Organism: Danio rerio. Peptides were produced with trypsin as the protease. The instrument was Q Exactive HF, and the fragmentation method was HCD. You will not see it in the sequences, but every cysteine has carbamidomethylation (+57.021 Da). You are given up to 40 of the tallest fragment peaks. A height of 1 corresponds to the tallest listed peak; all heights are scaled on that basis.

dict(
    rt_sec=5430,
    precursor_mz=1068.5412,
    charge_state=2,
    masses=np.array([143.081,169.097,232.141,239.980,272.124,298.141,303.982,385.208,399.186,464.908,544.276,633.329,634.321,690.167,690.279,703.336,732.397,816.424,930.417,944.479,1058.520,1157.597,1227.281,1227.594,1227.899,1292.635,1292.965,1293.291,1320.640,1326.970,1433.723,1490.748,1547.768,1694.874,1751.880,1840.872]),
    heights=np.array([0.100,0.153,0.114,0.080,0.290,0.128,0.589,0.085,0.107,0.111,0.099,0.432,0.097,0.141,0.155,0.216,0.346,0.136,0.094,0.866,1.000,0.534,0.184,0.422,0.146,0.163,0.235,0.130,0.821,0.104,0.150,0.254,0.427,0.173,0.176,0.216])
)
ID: AAELGFGGIYVNPDVGGSGLSR 99%
PTMs: none | Elemental formula: C94H146N26O31 | Precursor mass error: +1.5 ppm | Share of listed intensity explained: 63% | Bonds covered: 13 of 21 | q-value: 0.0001 | Observed mass: 2135.068 Da | Residues the ladder does not order: P13-D14, G16-R22
Assignments:
y(7) 633.33
y(8) 732.40
y(10) 944.48
y(11) 1058.52
y(12) 1157.60
y(13) 1320.64
y(14) 1433.72
y(15) 1490.75
y(16) 1547.77
y(17) 1694.87
y(18) 1751.88
b(2) 143.08
b(3) 272.12
b(4) 385.21
b(8) 703.34
b(9) 816.42